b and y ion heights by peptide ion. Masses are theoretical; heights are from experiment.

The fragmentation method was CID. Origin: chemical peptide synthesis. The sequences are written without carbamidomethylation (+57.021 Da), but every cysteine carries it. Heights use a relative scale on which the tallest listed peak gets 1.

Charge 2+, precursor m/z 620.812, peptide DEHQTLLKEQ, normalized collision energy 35
245.077/0.026 b2
276.119/0.114 y2
306.125/0.010 b5^2+
366.219/0.013 y6^2+
382.136/0.171 b3
404.214/0.602 y3
419.209/0.011 b7^2+
430.248/0.019 y7^2+
483.256/0.065 b8^2+
498.777/1.000 y8^2+
510.194/0.295 b4
517.298/0.451 y4
547.777/0.622 b9^2+
563.299/0.970 y9^2+
630.382/0.196 y5
724.326/0.402 b6
731.430/0.615 y6
837.410/0.894 b7
859.488/0.274 y7
965.505/0.297 b8
996.547/0.070 y8
1094.548/0.265 b9
1125.590/0.004 y9

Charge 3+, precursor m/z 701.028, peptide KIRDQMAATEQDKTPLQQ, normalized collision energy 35
242.186/0.013 b2
257.161/0.042 b4^2+
275.135/0.033 y2
321.190/0.004 b5^2+
388.219/0.013 y3
398.287/0.013 b3
415.224/0.011 y7^2+
422.229/0.030 b7^2+
457.747/0.050 b8^2+
479.254/0.019 y8^2+
485.272/0.115 y4
508.271/0.053 b9^2+
513.314/0.060 b4
572.793/0.129 b10^2+
586.320/0.043 y5
594.299/0.033 y10^2+
636.822/0.150 b11^2+
641.373/0.042 b5
665.336/0.063 y12^2+
694.335/0.037 b12^2+
714.414/0.068 y6
730.856/0.009 y13^2+
758.383/0.072 b13^2+
772.413/0.022 b6
794.885/0.026 y14^2+
808.907/0.238 b14^2+
829.441/0.080 y7
843.451/0.041 b7
852.399/0.008 y15^2+
857.433/0.047 b15^2+
913.975/0.398 b16^2+
914.488/0.376 b8
930.449/0.029 y16^2+
957.500/0.062 y8
978.004/1.000 b17^2+
986.991/0.055 y17^2+
1015.535/0.027 b9
1086.543/0.030 y9
1144.578/0.021 b10
1187.590/0.013 y10
1258.627/0.005 y11
1272.636/0.022 b11
1329.664/0.001 y12
1387.663/0.015 b12
1460.705/0.001 y13
1515.758/0.002 b13
1616.806/0.001 b14

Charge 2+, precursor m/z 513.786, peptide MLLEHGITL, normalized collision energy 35
233.150/0.526 y2
245.132/0.153 b2
312.662/0.005 b5^2+
335.182/0.001 y6^2+
341.173/0.004 b6^2+
346.234/0.006 y3
358.216/0.038 b3
391.724/0.056 y7^2+
403.255/0.008 y4
448.239/0.430 b8^2+
448.266/0.430 y8^2+
487.258/0.022 b4
540.314/0.041 y5
624.317/0.033 b5
669.357/0.076 y6
681.339/0.020 b6
782.441/0.493 y7
794.423/1.000 b7
895.471/0.346 b8
895.525/0.346 y8

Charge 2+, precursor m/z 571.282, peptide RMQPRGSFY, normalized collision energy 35
182.081/0.195 y1
288.149/0.109 b2
315.156/0.002 y5^2+
329.150/0.228 y2
335.184/0.546 b5^2+
363.682/0.123 y6^2+
363.695/0.123 b6^2+
407.211/0.232 b7^2+
416.182/1.000 y3
416.207/1.000 b3
427.711/0.006 y7^2+
473.203/0.043 y4
480.745/0.603 b8^2+
493.232/0.019 y8^2+
513.260/0.066 b4
629.304/0.037 y5
669.361/0.053 b5
726.357/0.407 y6
726.383/0.407 b6
813.415/0.021 b7
854.416/0.259 y7
960.483/0.051 b8
985.456/0.506 y8